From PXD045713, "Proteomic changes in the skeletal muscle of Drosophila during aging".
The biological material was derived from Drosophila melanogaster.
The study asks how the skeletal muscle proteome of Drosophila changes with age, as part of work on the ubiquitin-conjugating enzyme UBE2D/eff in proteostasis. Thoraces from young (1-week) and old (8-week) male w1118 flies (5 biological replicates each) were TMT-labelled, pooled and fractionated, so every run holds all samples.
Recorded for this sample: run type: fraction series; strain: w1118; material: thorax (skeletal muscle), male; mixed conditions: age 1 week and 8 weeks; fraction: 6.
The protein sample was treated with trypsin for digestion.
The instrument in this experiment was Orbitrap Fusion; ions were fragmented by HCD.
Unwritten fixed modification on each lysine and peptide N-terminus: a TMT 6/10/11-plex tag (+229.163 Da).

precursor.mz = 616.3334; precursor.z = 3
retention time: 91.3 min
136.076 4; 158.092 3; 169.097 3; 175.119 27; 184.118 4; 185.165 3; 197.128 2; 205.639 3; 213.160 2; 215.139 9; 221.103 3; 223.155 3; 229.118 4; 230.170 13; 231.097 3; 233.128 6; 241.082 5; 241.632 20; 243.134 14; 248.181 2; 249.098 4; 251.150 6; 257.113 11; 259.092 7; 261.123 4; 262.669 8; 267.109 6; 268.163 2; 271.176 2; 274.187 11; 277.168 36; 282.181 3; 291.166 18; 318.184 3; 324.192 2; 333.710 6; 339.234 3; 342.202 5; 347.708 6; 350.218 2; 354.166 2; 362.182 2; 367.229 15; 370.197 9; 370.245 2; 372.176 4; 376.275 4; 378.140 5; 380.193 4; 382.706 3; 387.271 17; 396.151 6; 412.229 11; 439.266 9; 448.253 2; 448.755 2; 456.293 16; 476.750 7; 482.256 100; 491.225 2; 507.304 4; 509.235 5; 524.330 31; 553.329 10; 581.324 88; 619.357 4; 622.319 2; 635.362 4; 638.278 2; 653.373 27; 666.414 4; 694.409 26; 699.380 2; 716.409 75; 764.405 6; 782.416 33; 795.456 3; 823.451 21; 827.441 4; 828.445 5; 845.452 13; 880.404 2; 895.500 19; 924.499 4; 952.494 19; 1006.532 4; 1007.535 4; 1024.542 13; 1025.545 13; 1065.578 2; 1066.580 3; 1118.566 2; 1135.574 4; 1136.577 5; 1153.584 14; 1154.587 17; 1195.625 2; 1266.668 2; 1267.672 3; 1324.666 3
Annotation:
ion	m/z
y1-NH3	158.092
y1	175.119
b1++	184.118
internal-VI-CO	185.165
internal-VI	213.160
internal-IE-CO	215.139
internal-HL-CO	223.155
tag ion	230.170
internal-EE-CO	231.097
internal-EE-H2O	241.082
b2++	241.632
internal-IE	243.134
internal-EH-H2O	249.098
internal-HL	251.150
internal-EE	259.092
y4++	262.669
internal-EH	267.109
y2	274.187
b3++	291.166
y5-H2O++	318.184
internal-VIE-H2O	324.192
a1	339.234
internal-VIE	342.202
b4++	347.708
internal-HLV	350.218
internal-IEE-H2O	354.166
internal-EHL-H2O	362.182
b1	367.229
y3-NH3	370.245
internal-IEE	372.176
internal-EEH-H2O	378.140
internal-EHL	380.193
y6-H2O++	382.706
y3	387.271
internal-EEH	396.151
b5++	412.229
y7++	448.253
y7++ isotope	448.755
b6++	476.750
b2	482.256
y4-NH3	507.304
internal-LEEH	509.235
y4	524.330
a3	553.329
b3	581.324
y5-H2O	635.362
y5	653.373
a4	666.414
b4	694.409
y6-H2O	764.405
y6	782.416
a5	795.456
b5	823.451
y7	895.500
a6	924.499
b6	952.494
y8-H2O	1006.532
y8-H2O isotope	1007.535
y8	1024.542
y8 isotope	1025.545
b7	1065.578
b7 isotope	1066.580
y9-H2O	1135.574
y9-H2O isotope	1136.577
y9	1153.584
y9 isotope	1154.587
y10	1266.668
Possible identities:
1. HDVIEELEEHLVR (confidence 0.99)
Modified residues: only the fixed ones; Formula: C78[13C]4H132N21[15N]O26; Precursor error: -0.2 ppm; Intensity explained: 75%; Bonds covered: 12 of 12; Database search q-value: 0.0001; From protein: Z band alternatively spliced PDZ-motif protein 67, isoform G (Zasp67, Q9VT49); Position in protein: 604-616